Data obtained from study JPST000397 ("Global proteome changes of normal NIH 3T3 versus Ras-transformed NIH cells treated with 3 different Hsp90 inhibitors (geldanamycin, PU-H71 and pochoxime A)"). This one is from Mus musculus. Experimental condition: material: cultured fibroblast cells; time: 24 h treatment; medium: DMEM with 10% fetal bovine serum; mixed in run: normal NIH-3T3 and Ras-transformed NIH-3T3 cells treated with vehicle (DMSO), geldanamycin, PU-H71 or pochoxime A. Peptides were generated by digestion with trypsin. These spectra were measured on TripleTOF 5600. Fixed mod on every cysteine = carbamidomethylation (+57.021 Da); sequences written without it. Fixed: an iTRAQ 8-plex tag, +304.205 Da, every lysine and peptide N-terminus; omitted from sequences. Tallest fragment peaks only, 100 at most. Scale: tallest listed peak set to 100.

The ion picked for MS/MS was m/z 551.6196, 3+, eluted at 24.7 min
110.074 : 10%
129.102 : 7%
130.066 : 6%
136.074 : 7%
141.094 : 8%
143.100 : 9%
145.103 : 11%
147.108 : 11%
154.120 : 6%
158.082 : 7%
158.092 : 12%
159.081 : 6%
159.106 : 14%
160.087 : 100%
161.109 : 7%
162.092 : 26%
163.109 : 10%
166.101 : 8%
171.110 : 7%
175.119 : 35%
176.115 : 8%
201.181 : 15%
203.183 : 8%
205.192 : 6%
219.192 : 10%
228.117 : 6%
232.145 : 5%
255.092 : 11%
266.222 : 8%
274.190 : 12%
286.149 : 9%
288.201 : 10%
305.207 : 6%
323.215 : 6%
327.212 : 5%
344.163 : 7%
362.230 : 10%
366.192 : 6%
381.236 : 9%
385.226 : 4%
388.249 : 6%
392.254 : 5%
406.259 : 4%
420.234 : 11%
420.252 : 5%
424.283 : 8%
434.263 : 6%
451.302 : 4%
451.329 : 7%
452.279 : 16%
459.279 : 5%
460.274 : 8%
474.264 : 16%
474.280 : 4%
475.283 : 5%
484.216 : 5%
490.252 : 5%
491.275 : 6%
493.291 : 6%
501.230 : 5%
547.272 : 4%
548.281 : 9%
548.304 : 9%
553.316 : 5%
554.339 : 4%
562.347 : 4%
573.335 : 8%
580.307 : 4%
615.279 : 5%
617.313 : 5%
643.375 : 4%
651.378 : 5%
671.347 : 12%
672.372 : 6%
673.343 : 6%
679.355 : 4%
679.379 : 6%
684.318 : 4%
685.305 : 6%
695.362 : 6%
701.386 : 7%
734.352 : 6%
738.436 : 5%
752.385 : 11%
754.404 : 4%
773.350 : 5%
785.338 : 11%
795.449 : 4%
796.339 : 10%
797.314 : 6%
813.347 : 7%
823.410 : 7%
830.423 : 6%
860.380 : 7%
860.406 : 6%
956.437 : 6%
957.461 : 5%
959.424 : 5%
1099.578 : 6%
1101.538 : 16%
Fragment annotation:
175.119: y1+
274.190: y2+
474.264: y4+
573.335: y5+
701.386: y6+
830.423: y7+
362.230: b1+
491.275: b2+
548.304: b3+
695.362: b4+
752.385: b5+
823.410: b6+
158.092: y1-NH3+
385.226: y3-H2O+
What it could be:
  GEGFGAEQVAEVR - confident
Molecular formula: C64[13C]7H113N20[15N]O24
Calculated mass: 1651.8473 Da
Precursor mass error: -6.2 ppm
Matched intensity: 17%
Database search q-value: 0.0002
From protein: Nesprin-2 (Syne2, Q6ZWQ0)
Protein positions: 4794-4806
Species: Mus musculus
Measured neutral mass: 1651.837 Da
Residues whose order the peaks leave open: A10-E11